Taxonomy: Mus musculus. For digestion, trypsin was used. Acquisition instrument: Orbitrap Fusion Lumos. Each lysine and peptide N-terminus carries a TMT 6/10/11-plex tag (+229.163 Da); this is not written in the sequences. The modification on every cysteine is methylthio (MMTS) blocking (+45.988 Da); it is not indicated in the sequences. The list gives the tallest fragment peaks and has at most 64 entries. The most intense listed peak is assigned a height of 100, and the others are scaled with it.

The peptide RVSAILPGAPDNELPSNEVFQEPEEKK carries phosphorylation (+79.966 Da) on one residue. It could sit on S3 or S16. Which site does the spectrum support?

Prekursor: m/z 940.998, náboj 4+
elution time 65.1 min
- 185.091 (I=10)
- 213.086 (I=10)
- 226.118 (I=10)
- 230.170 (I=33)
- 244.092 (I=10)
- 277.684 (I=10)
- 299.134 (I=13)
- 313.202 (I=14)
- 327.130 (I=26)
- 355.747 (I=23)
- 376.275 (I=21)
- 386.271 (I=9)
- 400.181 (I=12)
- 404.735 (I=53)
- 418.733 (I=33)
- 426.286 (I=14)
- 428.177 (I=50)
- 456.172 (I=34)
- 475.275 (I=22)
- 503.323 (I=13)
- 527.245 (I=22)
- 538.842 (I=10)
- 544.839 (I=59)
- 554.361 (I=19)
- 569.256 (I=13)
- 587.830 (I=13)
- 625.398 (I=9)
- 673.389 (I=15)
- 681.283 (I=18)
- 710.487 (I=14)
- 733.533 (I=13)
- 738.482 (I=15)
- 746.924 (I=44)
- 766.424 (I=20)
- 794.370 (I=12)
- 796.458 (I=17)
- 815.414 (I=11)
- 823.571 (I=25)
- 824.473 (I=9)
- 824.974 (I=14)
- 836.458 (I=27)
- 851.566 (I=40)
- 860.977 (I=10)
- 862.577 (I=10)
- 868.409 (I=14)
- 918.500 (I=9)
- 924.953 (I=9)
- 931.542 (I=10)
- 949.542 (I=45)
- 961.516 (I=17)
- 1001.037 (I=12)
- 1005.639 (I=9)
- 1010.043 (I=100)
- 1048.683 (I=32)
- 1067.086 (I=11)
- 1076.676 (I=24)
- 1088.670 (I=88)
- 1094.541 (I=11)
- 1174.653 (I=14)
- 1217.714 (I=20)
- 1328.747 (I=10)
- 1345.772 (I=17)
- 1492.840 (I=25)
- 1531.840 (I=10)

The location is S3: RVS(ph)AILPGAPDNELPSNEVFQEPEEKK. Judged by b(5) 2+ at 418.733, b(6) at 949.542 and y(13) 2+ at 1010.043, the fit is to S3 and not to S16.

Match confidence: confident
Identified fragments:
mz,ion
1010.043,y(13) 2+
1088.670,y(5)
544.839,y(5) 2+
428.177,int PSNE
949.542,b(6)
746.924,y(8) 2+
851.566,b(6)-H3PO4
456.172,int PDNE
230.170,whole tag
418.733,b(5) 2+
836.458,b(5)
327.130,int PDN
1492.840,y(8)
1076.676,b(9)-H3PO4
475.275,b(6) 2+
527.245,int PSNEV
376.275,y(1)
1217.714,y(6)
766.424,b(13)-H3PO4 2+
554.361,b(3)-H3PO4
1345.772,y(7)
961.516,y(12) 2+
796.458,y(9) 2+
738.482,b(5)-H3PO4
673.389,y(7) 2+
426.286,b(6)-H3PO4 2+
1174.653,b(9)
313.202,b(4)-H3PO4 2+
587.830,b(9) 2+
733.533,y(2)
299.134,int PSN
503.323,b(8)-H3PO4 2+
569.256,int PDNEL
1001.037,y(13)-H2O 2+
815.414,b(13) 2+
226.118,int PGA
862.577,y(3)
244.092,int NE
277.684,b(3)-H3PO4 2+
538.842,b(9)-H3PO4 2+
1531.840,b(13)-H3PO4
213.086,int PD
185.091,int PS
1328.747,y(7)-NH3
860.977,y(10) 2+
386.271,b(1)
1005.639,b(8)-H3PO4
625.398,b(4)-H3PO4